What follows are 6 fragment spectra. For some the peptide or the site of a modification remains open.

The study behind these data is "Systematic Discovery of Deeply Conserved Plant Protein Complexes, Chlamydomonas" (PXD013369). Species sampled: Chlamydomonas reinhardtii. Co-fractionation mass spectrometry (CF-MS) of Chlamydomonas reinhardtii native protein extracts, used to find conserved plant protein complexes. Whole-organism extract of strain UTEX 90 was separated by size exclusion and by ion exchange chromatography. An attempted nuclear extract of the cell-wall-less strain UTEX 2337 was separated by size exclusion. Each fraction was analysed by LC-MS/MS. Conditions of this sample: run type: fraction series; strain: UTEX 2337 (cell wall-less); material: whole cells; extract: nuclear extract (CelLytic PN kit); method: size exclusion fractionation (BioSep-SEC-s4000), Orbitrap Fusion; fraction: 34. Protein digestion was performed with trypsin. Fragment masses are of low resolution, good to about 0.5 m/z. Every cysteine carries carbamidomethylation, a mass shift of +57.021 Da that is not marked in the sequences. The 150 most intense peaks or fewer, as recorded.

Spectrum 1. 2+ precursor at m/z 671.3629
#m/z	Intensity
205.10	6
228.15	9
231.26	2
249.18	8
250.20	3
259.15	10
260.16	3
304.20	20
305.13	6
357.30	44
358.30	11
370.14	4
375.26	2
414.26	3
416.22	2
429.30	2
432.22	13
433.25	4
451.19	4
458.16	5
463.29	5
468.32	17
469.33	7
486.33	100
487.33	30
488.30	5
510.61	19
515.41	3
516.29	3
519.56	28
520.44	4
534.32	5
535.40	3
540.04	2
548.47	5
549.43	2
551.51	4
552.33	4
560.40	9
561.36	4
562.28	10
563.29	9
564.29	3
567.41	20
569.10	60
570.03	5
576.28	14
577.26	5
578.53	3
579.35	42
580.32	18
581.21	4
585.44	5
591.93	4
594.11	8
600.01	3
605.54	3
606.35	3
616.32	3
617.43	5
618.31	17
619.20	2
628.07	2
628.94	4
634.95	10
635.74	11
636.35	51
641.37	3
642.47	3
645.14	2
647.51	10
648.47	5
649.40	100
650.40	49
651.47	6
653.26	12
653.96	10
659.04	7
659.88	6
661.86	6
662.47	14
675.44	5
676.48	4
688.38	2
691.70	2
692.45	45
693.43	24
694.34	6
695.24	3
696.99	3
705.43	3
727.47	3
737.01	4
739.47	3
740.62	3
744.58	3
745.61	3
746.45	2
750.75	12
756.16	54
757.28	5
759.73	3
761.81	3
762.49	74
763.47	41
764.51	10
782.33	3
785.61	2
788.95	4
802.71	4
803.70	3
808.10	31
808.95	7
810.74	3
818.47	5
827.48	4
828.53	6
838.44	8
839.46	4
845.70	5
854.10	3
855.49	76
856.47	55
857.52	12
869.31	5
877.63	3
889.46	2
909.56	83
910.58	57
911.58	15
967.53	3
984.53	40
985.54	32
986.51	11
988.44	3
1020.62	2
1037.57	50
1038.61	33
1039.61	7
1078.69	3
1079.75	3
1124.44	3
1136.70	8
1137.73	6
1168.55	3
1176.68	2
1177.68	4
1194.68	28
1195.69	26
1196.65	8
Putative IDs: no peptide assigned

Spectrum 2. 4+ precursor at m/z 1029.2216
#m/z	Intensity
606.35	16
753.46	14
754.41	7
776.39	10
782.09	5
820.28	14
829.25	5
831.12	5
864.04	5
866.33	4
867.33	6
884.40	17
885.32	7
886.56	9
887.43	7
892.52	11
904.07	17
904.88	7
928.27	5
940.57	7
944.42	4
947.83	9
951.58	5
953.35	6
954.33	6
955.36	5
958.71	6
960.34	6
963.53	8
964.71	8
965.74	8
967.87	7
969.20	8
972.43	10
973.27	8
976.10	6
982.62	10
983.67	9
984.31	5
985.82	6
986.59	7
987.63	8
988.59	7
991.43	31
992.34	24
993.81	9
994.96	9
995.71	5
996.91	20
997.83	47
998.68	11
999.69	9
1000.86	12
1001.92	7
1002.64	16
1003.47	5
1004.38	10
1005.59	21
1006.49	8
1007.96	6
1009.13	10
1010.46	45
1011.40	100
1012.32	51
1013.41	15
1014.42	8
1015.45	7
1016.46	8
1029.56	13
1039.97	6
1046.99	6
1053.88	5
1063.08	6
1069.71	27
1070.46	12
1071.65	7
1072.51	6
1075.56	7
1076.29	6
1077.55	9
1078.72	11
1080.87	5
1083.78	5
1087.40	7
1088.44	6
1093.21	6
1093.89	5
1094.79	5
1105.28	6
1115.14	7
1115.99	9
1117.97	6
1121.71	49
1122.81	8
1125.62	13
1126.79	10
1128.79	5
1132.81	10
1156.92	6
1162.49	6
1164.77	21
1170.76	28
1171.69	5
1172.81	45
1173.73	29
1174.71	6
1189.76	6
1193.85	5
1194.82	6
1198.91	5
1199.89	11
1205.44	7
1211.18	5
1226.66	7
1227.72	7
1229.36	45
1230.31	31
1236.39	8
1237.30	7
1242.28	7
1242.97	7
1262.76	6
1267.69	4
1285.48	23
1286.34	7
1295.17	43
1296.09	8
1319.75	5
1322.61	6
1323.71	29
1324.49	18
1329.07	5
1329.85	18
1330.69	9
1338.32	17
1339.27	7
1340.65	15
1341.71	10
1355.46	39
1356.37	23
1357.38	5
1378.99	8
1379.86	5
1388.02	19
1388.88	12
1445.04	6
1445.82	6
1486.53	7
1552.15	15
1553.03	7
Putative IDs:
1. KCNTPFYSFMIAISDVCHTAIMSVNTIQMFSQEDK [0.98]
What each peak is:
606.35  y5
753.46  y6
884.40  y7
1125.62  y9
1226.66  y10
1340.65  y11
972.43  y17^2
1172.81  b20^2
1229.36  b21^2
1338.32  b23^2
1388.02  b24^2
1009.13  b17-18^2
1077.55  b18-18^2 or b28^3
754.41  y6 iso1
885.32  y7 iso1
1126.79  y9 iso1
1341.71  y11 iso1

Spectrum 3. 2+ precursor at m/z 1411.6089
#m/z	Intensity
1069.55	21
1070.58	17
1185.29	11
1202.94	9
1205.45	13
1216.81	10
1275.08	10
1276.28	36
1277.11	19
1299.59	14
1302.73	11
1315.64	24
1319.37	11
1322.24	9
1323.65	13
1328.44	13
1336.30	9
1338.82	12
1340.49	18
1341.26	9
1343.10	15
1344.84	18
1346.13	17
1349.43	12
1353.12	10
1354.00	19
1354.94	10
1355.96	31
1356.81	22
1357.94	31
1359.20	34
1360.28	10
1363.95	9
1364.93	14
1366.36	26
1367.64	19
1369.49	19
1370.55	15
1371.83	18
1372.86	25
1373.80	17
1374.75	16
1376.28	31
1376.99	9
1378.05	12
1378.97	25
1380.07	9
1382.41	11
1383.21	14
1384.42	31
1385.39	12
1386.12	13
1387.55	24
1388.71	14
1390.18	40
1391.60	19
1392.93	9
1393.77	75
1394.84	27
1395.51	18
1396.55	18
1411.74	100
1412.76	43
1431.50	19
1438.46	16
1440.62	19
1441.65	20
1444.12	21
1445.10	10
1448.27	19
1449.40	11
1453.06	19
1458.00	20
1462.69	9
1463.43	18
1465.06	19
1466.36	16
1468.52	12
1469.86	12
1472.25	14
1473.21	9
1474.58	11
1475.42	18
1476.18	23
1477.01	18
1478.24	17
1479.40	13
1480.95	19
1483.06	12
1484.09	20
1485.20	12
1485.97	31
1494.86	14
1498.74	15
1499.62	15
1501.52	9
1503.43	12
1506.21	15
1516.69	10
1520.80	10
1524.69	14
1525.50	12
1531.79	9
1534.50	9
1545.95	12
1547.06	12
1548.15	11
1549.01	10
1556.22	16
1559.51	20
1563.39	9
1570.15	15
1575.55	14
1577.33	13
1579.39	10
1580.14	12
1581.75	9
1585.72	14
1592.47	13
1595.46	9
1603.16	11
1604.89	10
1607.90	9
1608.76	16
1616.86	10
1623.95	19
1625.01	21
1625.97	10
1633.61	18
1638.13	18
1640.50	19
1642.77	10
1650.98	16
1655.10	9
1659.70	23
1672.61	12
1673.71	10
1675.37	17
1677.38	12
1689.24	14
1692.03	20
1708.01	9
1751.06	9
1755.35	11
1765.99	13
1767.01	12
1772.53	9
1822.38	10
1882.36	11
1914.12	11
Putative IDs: unknown

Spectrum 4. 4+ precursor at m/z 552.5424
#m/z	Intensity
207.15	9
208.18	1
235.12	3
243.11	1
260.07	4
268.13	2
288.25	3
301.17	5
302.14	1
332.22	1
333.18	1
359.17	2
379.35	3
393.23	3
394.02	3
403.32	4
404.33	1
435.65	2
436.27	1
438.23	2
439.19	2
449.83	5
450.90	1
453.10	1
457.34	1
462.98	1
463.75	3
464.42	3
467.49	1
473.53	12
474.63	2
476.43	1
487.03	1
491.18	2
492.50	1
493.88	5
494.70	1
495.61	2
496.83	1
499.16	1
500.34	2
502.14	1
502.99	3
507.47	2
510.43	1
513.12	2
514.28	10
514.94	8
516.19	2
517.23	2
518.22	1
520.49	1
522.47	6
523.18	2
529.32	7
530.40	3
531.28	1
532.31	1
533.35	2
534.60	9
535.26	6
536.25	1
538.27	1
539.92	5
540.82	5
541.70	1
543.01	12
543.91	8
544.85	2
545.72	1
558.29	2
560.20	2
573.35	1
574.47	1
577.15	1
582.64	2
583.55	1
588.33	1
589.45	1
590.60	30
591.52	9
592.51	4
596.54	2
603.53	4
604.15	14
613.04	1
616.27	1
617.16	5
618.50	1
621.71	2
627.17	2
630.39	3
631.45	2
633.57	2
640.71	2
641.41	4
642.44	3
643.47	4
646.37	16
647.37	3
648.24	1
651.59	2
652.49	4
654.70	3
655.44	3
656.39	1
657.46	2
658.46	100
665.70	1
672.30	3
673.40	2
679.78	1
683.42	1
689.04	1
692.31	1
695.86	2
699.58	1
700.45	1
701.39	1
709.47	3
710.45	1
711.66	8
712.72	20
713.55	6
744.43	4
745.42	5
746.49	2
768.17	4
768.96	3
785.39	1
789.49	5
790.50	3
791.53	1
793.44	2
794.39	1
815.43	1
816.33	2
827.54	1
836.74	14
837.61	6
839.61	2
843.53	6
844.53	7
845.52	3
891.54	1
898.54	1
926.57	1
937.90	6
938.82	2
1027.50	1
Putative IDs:
1. AYYHHLLEPGVHFLPVWK picked at isotope +1 [0.90]
What each peak is:
529.32  y4
789.49  y6
590.60  y10^2
836.74  y14^2
604.15  y15^3
658.46  y16^3
712.72  y17^3
235.12  b2
535.26  b4
672.30  b5
514.28  b8^2
473.53  b12^3
207.15  a2
530.40  y4 iso1
536.25  b4 iso1

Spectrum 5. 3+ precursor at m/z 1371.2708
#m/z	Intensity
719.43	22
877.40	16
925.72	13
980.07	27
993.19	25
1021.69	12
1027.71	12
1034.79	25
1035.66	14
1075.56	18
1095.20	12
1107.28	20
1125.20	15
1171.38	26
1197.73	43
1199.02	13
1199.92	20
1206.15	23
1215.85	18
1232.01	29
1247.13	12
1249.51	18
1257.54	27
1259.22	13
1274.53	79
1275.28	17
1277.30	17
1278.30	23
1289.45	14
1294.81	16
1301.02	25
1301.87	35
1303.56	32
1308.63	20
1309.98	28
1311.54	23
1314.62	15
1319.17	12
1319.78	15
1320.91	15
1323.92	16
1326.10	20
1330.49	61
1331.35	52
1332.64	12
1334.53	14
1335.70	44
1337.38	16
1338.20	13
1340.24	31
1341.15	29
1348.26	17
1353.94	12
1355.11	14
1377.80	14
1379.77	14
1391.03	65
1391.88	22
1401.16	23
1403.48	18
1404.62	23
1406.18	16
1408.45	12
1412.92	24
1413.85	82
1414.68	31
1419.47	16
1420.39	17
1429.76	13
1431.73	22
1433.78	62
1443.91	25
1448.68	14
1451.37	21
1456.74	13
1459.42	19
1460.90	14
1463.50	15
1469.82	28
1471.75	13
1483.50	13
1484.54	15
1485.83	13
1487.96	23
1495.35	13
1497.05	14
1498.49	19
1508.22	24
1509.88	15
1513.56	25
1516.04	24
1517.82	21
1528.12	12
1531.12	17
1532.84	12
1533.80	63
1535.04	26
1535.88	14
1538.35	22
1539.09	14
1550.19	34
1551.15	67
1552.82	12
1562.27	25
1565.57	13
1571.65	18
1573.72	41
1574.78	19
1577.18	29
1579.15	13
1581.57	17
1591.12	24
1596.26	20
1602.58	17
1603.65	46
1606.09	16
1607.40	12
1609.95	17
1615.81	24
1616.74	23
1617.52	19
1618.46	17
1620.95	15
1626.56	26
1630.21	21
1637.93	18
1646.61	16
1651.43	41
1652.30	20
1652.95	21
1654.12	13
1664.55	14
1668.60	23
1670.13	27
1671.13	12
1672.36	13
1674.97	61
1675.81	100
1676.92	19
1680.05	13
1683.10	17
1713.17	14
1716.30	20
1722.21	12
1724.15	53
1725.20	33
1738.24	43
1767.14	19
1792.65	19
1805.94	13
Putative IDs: not identified

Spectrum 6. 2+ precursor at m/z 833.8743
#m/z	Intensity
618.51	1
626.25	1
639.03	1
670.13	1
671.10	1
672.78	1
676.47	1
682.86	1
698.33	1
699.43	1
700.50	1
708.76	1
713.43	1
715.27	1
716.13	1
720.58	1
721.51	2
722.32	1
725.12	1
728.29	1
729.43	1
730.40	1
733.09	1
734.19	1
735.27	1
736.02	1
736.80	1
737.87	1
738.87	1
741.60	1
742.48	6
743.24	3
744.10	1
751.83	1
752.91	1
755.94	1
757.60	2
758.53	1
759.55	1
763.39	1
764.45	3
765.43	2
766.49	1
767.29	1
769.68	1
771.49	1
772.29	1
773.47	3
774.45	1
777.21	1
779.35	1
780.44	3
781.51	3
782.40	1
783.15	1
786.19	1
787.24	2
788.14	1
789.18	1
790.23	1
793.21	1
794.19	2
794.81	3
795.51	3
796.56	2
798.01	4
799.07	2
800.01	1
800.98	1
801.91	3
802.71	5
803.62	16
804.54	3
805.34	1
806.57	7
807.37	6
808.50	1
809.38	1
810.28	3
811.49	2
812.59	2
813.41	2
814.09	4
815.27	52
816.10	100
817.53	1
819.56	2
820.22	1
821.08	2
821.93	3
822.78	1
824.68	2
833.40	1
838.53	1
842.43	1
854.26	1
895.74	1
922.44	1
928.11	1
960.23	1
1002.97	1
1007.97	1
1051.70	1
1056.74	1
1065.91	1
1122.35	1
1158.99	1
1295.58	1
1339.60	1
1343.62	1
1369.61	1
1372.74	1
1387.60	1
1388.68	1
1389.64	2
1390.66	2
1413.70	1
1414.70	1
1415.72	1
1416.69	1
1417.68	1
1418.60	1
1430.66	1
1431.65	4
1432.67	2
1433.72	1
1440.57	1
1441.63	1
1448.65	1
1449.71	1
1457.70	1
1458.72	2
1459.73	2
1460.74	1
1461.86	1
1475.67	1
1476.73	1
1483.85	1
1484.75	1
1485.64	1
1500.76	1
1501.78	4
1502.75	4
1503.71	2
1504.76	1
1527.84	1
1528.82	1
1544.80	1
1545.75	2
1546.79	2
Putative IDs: not identified